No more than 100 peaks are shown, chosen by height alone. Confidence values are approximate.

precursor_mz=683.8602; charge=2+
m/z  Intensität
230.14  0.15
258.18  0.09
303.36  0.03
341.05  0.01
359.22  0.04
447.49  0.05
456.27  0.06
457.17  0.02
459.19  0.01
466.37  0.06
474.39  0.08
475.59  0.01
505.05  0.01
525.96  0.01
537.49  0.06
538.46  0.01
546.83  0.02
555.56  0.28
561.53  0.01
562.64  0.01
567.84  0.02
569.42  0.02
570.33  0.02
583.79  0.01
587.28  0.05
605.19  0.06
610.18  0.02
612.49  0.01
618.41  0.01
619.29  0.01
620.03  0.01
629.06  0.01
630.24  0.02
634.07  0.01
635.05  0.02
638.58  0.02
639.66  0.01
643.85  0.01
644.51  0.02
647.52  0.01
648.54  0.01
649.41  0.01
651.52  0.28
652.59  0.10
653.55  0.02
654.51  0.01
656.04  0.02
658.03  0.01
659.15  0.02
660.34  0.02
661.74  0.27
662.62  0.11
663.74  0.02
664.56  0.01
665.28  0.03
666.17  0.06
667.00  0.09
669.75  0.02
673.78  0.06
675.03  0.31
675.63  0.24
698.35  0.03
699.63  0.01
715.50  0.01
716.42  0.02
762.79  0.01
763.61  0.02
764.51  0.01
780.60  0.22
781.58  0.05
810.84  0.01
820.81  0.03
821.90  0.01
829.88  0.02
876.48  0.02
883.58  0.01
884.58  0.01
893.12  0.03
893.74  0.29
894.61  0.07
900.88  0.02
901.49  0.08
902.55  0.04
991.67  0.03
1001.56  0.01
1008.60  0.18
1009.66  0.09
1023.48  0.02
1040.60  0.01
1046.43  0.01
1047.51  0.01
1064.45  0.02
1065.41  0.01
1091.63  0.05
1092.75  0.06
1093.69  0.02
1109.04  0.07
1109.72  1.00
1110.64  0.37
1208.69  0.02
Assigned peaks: 303.36 [y2 +KR], 466.37 [y3 +Y], 537.49 [y4 +A], 651.52 [y5 +N], 780.60 [y6 +E], 893.74 [y7 +L], 447.49 [y7++], 1008.60 [y8 +D], 1109.72 [y9 +T], 555.56 [y9++], 1208.69 [y10 +V], 605.19 [y10++], 258.18 [b2 +[+57.0215]-TV], 359.22 [b3 +T], 474.39 [b4 +D], 587.28 [b5 +L], 716.42 [b6 +E], 901.49 [b8 +NA], 763.61 [y6-NH3], 991.67 [y8-NH3], 1091.63 [y9-H2O], 1092.75 [y9-NH3], 456.27 [b4-H2O], 569.42 [b5-H2O], 698.35 [b6-H2O], 230.14 [a2], 675.03 [p-H2O++], 457.17 [b4-H2O isotope], 475.59 [b4 isotope], 538.46 [y4 isotope], 652.59 [y5 isotope], 764.51 [y6-NH3 isotope], 781.58 [y6 isotope], 894.61 [y7 isotope], 902.55 [b8 isotope], 1009.66 [y8 isotope], 1093.69 [y9-NH3 isotope], 1110.64 [y9 isotope]
Plausible peptides:
* [+57.0215]-TVTDLENAYKR (fair, 65%)
Precursor neutral mass: 1365.706 Da

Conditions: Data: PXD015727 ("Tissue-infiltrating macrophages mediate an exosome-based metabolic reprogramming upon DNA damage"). Species of origin: Mus musculus. Digest: trypsin. MS/MS acquired on LTQ Orbitrap. Fragment tolerance: 0.5 m/z.